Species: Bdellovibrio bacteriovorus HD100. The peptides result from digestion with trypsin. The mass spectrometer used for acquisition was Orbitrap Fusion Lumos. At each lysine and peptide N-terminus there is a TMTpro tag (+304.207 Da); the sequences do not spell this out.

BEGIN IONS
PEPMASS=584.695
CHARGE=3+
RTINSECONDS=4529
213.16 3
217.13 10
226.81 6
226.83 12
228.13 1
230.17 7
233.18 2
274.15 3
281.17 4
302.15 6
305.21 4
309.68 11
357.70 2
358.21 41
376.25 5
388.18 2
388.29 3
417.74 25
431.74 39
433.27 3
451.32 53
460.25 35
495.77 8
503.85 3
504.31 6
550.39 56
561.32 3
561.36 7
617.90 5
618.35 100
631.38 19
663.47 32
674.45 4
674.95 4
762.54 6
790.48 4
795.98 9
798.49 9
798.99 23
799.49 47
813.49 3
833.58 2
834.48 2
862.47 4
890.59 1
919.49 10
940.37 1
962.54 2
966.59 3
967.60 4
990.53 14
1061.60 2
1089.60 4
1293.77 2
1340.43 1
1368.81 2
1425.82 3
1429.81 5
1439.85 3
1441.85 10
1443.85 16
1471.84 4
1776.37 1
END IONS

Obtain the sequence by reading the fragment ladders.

Precursor m/z = 584.695, charge = 3+, neutral mass = 1751.063 Da.

y-ion series, C-terminus onward, starting at 19.018 (water plus a proton):
y1 451.32: +432.30 = K(+304.21)
y2 550.39: +99.07 = V
y3 663.47: +113.08 = L/I
y4 762.54: +99.07 = V
y5 833.58: +71.04 = A
y6 890.59: +57.01 = G
From the final y ion to the whole peptide (MH+): 861.48 = unidentified residues

The b series is read from the N-terminus and starts from a proton (1.007):
b1 376.25: +375.24 = A with the terminal +304.21
b2 433.27: +57.02 = G
b3 504.31: +71.04 = A
b 618.35: +114.04 = a mass that would fit N, or G + G
b 862.47: +244.12 = a gap that may be F + P, or L/I + M (this step gives no order)
b 919.49: +57.02 = G
b 990.53: +71.04 = A
b 1089.60: +99.07 = V
From: last b ion; to: whole peptide (MH+ - H2O); difference: 644.46 = unidentified residues

Partial sequence: AGA<114.04><244.12>GAVLVK. Any L could be I.

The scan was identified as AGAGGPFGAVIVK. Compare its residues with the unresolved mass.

GG accounts for the 114.04 gap (calc. 114.043).
PF accounts for the 244.12 gap (calc. 244.121).
The whole peptide comes to 1751.059 Da, against 1751.063 measured.

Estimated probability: 99%
Labelled peaks: y1 451.32, y2 550.39, y3 663.47, y4 762.54, y5 833.58, y6 890.59, b1 376.25, b2 433.27, b3 504.31, b5 618.35, b7 862.47, b8 919.49, b9 990.53, b10 1089.60, a7 834.48, a9 962.54, a10 1061.60, internal VI 213.16, internal GAV 228.13, internal GPF 302.15, tag ion 305.21